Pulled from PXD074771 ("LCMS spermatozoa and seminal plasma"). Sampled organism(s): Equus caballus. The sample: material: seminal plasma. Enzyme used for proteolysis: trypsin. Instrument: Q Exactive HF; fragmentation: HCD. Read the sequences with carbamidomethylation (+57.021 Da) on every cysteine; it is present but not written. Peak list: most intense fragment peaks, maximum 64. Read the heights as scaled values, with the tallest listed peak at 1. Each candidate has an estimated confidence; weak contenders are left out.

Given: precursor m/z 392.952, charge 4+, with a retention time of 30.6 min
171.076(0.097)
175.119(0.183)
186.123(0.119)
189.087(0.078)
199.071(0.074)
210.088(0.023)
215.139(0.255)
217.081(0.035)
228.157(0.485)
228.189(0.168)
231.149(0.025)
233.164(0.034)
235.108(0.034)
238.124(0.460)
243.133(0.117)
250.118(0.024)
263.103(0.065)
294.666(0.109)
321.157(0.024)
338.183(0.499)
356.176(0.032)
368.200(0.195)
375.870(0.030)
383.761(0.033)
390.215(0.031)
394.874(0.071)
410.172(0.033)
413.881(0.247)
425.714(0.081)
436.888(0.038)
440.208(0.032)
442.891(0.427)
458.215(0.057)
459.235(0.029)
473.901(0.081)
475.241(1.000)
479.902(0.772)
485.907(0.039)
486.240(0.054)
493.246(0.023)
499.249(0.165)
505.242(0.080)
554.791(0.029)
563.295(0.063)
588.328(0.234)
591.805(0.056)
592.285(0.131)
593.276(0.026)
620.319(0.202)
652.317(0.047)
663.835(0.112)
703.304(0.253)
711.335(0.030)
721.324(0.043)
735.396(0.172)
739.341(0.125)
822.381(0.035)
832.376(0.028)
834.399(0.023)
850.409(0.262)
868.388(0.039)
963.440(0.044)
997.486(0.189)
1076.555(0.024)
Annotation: 175.119 y1; 186.123 internal GK; 189.087 internal ES-CO; 199.071 internal ES-H2O; 215.139 a2; 217.081 internal ES; 235.108 internal FD-CO; 238.124 y3^2; 243.133 b2; 263.103 internal FD; 294.666 y4^2; 321.157 y2-NH3; 338.183 y2; 368.200 y5^2; 375.870 y8^3; 390.215 internal GGKF; 394.874 y9^3; 410.172 internal FDF; 413.881 y10^3; 425.714 y6^2; 442.891 y11^3; 458.215 y3-NH3; 475.241 y3; 485.907 y12^3; 486.240 y12^3+i; 499.249 y7^2; 563.295 y8^2; 588.328 y4; 591.805 y9^2; 620.319 y10^2; 663.835 y11^2; 735.396 y5; 834.399 b8; 997.486 y7; 1076.555 b10-H2O
Proposed peptide: IESGGKFDFLHYR
Match confidence: high
Theoretical neutral mass: 1567.7783 Da
Explained intensity: 64%
Source protein: Kazal-like domain-containing protein (A0A3Q2LLY5)
Location: 75-87
Organism: Equus caballus
Order not shown by the fragments: none